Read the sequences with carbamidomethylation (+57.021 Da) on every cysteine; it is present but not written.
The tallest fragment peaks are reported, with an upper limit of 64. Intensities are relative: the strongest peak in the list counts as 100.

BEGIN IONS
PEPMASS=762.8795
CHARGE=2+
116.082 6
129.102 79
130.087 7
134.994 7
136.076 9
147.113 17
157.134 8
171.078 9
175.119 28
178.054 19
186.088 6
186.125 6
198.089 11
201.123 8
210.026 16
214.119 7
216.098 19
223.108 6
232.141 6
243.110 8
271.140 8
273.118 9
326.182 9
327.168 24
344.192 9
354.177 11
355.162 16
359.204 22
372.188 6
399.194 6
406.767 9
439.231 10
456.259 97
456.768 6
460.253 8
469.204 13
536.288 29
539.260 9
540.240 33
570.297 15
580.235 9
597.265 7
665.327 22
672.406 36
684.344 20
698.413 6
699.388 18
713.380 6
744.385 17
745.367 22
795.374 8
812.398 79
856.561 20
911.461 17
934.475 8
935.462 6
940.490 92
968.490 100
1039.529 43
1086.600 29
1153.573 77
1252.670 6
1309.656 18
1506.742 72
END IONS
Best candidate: QSGVNAGVQNNPPSR
Estimated confidence: 99%
Other possibilities: none in contention
Modifications: none; Chemical formula: C61H101N23O23; Calculated monoisotopic mass: 1523.7441 Da; Error: +0.2 ppm; Matched intensity: 52%; Bonds covered: 12 of 14; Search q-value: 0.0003; Organism: Saccharomyces cerevisiae; Neutral mass: 1523.744 Da; Order not shown by the fragments: Q1-S2, P13-S14
Annotated peaks: [(968.490, "y9"), (456.259, "y4"), (812.398, "y7"), (1153.573, "y11"), (1039.529, "y10"), (540.240, "b6-NH3"), (175.119, "y1"), (359.204, "y3"), (684.344, "y6"), (216.098, "b2"), (1309.656, "y13"), (911.461, "y8"), (355.162, "b4-NH3"), (570.297, "y5"), (469.204, "b5-NH3"), (354.177, "b4-H2O"), (198.089, "b2-H2O"), (439.231, "y4-NH3"), (344.192, "a4"), (273.118, "b3"), (539.260, "b6-H2O"), (795.374, "y7-NH3"), (243.110, "int(QN)"), (271.140, "int(GVN)"), (214.119, "int(VN)"), (597.265, "b7-NH3"), (186.088, "int(NA)"), (186.125, "int(VN-CO)"), (372.188, "b4")]

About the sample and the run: Organisms in this study: Chlamydomonas reinhardtii and Saccharomyces cerevisiae. The study asks how the ER membrane protein Ema19 affects the fate of mitochondrial precursor proteins that fail to be imported in yeast. The sample: material: cell lysate; medium: full medium with 2% glucose; extract: GFP-Trap co-immunoprecipitation, on-bead tryptic digest. Proteins were subjected to digestion with trypsin. The mass spectrometer was Q Exactive HF. The software merged each recognised isotope cluster into one peak at charge 1.